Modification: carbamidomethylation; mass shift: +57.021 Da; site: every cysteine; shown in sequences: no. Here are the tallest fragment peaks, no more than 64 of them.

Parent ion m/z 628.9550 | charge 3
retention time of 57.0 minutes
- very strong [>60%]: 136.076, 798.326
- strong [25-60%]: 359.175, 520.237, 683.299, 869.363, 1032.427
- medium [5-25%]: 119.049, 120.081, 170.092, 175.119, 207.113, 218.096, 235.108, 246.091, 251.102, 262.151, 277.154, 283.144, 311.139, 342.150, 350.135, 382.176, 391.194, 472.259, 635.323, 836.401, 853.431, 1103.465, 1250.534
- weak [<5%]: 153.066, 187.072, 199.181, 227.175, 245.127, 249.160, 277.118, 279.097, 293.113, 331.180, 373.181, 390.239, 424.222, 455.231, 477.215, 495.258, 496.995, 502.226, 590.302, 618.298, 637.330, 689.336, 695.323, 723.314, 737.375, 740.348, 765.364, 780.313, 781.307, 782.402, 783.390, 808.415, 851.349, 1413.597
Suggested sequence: NMLLYFAYADYEESR (confidence 99%)
Modified residues: none; Cleavages seen: 13 of 14; Protein match: Cleavage stimulation factor subunit 3 (CSTF3, Q12996); Position in protein: 339-353; Precursor neutral mass: 1883.843 Da
Assignments: 136.076 [imm. Y] | 798.326 [y6] | 683.299 [y5] | 869.363 [y7] | 520.237 [y4] | 359.175 [b3] | 1032.427 [y8] | 262.151 [y2] | 391.194 [y3] | 120.081 [imm. F] | 246.091 [b2] | 207.113 [internal AY-CO] | 1103.465 [y9] | 218.096 [a2] | 836.401 [b7-NH3] | 472.259 [b4] | 235.108 [internal AY] | 175.119 [y1] | 251.102 [internal DY-CO] | 1250.534 [y10] | 635.323 [b5] | 382.176 [internal YFA] | 853.431 [b7] | 350.135 [internal YAD] | 342.150 [y5^2+] | 311.139 [internal YF] | 283.144 [internal YF-CO] | 277.154 [internal LY] | 765.364 [b6-NH3] | 249.160 [internal LY-CO] | 227.175 [internal LL] | 199.181 [internal LL-CO] | 851.349 [y7-H2O] | 502.226 [y4-H2O] | 780.313 [y6-H2O] | 618.298 [b5-NH3] | 293.113 [internal YE] | 781.307 [y6-NH3] | 390.239 [internal LLY] | 245.127 [y2-NH3] | 495.258 [internal LYFA] | 455.231 [b4-NH3] | 187.072 [internal AD] | 331.180 [a3] | 373.181 [y3-H2O] | 279.097 [internal DY] | 424.222 [internal LYF] | 1413.597 [y11]

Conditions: In terms of species, the sample is from Homo sapiens. Proteins were digested with trypsin. Fragmentation technique: HCD.